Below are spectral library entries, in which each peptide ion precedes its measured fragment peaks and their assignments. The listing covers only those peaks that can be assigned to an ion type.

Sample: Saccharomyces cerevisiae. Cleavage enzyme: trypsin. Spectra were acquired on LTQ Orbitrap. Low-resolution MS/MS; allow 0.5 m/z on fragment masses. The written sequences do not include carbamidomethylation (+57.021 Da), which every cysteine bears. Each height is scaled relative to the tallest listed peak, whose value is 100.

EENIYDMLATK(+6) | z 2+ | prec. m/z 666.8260
* (241.14,3) [b2-H2O]
* (355.12,18) [b3-H2O]
* (373.14,2) [b3]
* (438.35,4) [y4]
* (468.14,37) [b4-H2O]
* (469.11,2) [b4-H2O 13C]
* (486.24,5) [b4]
* (569.29,7) [y5]
* (631.20,11) [b5-H2O]
* (684.41,20) [y6]
* (829.37,3) [y7-H2O]
* (847.48,100) [y7]
* (960.58,5) [y8]
* (1074.53,8) [y9]
Certainty: confident